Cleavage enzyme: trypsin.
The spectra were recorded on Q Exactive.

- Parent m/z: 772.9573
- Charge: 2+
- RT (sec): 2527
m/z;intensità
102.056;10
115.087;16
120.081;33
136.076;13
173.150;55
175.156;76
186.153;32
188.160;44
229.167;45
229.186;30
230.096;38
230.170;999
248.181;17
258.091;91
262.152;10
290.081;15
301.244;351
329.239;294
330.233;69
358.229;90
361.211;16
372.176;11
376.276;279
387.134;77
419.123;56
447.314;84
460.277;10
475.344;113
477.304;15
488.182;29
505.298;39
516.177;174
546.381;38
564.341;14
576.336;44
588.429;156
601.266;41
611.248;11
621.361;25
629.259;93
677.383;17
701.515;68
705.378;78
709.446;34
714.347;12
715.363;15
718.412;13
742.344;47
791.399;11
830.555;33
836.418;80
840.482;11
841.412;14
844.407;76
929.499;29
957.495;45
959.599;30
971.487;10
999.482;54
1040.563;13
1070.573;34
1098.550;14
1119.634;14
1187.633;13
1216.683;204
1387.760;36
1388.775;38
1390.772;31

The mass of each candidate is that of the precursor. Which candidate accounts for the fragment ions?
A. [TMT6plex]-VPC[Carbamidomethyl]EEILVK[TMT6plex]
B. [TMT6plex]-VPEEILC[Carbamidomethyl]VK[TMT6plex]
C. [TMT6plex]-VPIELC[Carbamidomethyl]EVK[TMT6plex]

A.

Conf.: 0.99
Identified fragments: 376.276 y1; 475.344 y2; 588.429 y3; 701.515 y4; 830.555 y5; 959.599 y6; 1119.634 y7; 1216.683 y8; 329.239 b1; 715.363 b4; 844.407 b5; 957.495 b6; 1070.573 b7; 301.244 a1; 929.499 a6; 372.176 int(EEI); 387.134 int(PC[Carbamidomethyl]E); 419.123 int(C[Carbamidomethyl]EE); 516.177 int(PC[Carbamidomethyl]EE); 629.259 int(PC[Carbamidomethyl]EEI); 742.344 int(PC[Carbamidomethyl]EEIL); 102.056 imm E; 230.170 tag ion